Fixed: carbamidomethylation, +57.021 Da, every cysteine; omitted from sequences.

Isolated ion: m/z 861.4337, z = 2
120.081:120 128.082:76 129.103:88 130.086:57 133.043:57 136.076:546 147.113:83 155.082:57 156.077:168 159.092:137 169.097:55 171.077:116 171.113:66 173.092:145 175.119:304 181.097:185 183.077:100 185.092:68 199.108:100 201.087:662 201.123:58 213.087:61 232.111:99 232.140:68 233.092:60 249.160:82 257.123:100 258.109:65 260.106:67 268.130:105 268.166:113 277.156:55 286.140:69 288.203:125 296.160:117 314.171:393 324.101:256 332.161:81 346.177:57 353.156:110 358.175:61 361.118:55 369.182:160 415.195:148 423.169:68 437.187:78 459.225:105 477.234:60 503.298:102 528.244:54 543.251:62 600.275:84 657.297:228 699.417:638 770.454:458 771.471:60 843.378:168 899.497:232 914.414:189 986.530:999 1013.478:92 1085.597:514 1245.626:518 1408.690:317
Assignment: EAIYCVSEAPVSQLR, almost certain, 99%
Modified residues: only the fixed ones; Monoisotopic mass: 1720.8454 Da; Precursor error: +4.3 ppm; Backbone bonds with an ion: 11 of 14; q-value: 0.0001; Source protein: Ig-like domain-containing protein (igcm-3, A0A8S4QC16); Residues: 57-71; Species: Caenorhabditis elegans; Observed mass: 1720.853 Da; Order not fixed by the main ion series: E1-A2, P10-V11, S12-Q13
Ions assigned: y1 175.119, y2 288.203, y4 503.298, y6 699.417, y7 770.454, y8 899.497, y9 986.530, y10 1085.597, y11 1245.626, y12 1408.690, b2 201.087, b3 314.171, b4 477.234, b2-H2O 183.077, b3-H2O 296.160, b4-H2O 459.225, a2 173.092, AP internal 169.097, CV-CO internal 232.111, IY-CO internal 249.160, CV internal 260.106, APV internal 268.166, IY internal 277.156, YC internal 324.101, YCV internal 423.169, IYC internal 437.187, immonium C(cam) 133.043, immonium Y 136.076

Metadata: Species listed for the study: Caenorhabditis elegans and Homo sapiens. The proteins were cleaved with trypsin. Peptides were fragmented with HCD and the spectra were recorded on Q Exactive HF.